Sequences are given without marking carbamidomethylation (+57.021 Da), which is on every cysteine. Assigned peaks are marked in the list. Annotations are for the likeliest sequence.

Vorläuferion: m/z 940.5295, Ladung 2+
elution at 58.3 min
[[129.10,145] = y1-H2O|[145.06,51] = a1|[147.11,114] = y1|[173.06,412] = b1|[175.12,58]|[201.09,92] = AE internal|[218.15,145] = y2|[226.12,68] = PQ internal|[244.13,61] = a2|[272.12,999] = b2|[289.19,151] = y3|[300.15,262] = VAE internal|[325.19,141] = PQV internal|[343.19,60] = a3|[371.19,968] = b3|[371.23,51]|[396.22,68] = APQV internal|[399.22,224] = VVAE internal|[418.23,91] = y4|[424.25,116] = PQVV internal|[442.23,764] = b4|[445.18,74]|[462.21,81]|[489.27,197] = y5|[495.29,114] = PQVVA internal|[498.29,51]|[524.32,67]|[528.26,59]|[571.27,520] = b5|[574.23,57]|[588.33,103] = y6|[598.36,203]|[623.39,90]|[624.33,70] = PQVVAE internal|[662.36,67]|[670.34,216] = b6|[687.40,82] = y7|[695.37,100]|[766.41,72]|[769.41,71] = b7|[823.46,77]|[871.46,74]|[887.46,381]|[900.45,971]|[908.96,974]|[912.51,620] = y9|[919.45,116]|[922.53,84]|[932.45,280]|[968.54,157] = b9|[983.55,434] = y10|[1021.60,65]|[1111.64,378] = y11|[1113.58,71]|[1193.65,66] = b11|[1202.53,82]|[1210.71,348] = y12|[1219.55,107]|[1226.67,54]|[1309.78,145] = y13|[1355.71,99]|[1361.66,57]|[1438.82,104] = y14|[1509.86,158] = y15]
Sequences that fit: {"[Carbamyl]-EVVAEVVKAPQVVAEAAK": "99%"}
Formula: C83H142N22O27 | Calculated mass: 1879.0415 Da | Precursor mass error: +1.6 ppm | Bond coverage: 16 of 17 | Organism: Homo sapiens | Measured neutral mass: 1879.044 Da

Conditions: Derived from Homo sapiens. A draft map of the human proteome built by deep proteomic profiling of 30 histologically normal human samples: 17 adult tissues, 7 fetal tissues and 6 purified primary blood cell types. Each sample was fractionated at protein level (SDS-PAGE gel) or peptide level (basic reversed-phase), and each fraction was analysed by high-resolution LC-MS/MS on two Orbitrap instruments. Recorded for this sample: clinical group: histologically normal; time: fetal; material: testis; extract: basic reversed-phase peptide fractionation; method: basic reversed-phase fractionation, LTQ Orbitrap Elite; fraction: 08. Protease: trypsin. Fragmentation was carried out by HCD.